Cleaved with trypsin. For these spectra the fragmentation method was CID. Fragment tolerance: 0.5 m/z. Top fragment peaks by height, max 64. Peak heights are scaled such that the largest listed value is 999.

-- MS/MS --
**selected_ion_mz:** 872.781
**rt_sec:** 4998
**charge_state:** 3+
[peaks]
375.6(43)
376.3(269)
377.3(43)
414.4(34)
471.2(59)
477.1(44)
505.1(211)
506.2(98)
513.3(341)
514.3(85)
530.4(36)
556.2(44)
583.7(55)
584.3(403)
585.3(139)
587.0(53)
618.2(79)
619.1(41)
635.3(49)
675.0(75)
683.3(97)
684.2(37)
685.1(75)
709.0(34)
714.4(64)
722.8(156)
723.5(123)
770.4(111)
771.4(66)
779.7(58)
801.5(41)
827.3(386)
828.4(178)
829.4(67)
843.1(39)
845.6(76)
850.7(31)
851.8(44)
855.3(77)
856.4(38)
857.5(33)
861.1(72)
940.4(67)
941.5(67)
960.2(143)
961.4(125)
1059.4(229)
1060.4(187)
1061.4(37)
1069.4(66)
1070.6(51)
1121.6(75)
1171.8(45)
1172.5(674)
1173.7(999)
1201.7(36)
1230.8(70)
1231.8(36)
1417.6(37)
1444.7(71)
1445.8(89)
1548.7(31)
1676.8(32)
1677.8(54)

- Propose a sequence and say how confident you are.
  (+229.16)-YYEC(+57.02)DVLPFMEIGSVAHK(+229.16) - firm, 99%

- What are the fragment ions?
  y1+ (376.3); y1+ M+1 (377.3); y2+ (513.3); y2+ M+1 (514.3); b2+ (556.2); y3+ (584.3); y3+ M+1 (585.3); y4+ (683.3); y4+ M+1 (684.2); b3+ (685.1); b9++ (709.0); y11++ (722.8); y5+ (770.4); y5+ M+1 (771.4); y6+ (827.3); y6+ M+1 (828.4); y7+ (940.4); b5+ (960.2); b6+ (1059.4); b6+ M+1 (1060.4); y8+ (1069.4); y8+ M+1 (1070.6); b7+ (1172.5); y11+ (1444.7); b11+ (1676.8)

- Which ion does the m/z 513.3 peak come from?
  The peak at m/z 513.3 is y2+: the last 2 residues (HK), charge 1+.

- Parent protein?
  Protein wntless homolog (WLS, Q5T9L3), residues 176 to 193.